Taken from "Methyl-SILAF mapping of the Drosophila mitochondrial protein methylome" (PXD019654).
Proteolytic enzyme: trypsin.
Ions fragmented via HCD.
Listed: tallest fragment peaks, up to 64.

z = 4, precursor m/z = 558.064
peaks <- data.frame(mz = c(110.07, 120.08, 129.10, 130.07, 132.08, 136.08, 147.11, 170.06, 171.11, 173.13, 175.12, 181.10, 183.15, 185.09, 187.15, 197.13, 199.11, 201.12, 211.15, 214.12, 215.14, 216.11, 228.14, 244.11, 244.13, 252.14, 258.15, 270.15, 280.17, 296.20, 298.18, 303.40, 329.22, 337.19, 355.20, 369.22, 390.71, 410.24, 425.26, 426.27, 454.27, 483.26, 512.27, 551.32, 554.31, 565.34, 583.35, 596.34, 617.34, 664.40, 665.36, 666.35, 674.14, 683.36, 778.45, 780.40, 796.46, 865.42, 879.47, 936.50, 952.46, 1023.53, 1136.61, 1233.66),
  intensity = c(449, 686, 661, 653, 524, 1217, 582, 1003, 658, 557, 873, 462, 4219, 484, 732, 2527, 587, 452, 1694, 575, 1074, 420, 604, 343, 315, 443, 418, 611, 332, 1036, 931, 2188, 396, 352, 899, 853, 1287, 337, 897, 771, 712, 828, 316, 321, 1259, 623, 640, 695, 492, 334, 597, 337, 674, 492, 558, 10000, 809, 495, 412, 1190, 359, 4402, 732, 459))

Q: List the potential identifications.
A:
  ITVPTAVNLSPISGVPEEHIR: 0.99

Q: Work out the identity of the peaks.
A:
ion	m/z
immonium H	110.07
int AV	171.11
int TV-CO	173.13
y1	175.12
int PT-H2O	181.10
int PI-CO	183.15
int SP	185.09
a2	187.15
b2-H2O	197.13
int PT	199.11
int TV	201.12
int PI	211.15
int VN	214.12
b2	215.14
int NL	228.14
int SGV	244.13
int PTA-H2O	252.14
int ISG	258.15
int PTA	270.15
int TVP-H2O	280.17
b3-H2O	296.20
int TVP	298.18
int PISG	355.20
int VPTA	369.22
y6²⁺	390.71
y3	425.26
int PISGV	454.27
int PTAVN	483.26
y9²⁺	512.27
int PISGVP	551.32
y4	554.31
b6-H2O	565.34
b6	583.35
int PTAVNL	596.34
y11²⁺	617.34
b7-H2O	664.40
b8-H2O	778.45
y6	780.40
b8	796.46
y7	879.47
y8	936.50
y9	1023.53
y10	1136.61
y11	1233.66

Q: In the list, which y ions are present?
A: y1, y3, y4, y6, y7, y8, y9, y10 and y11.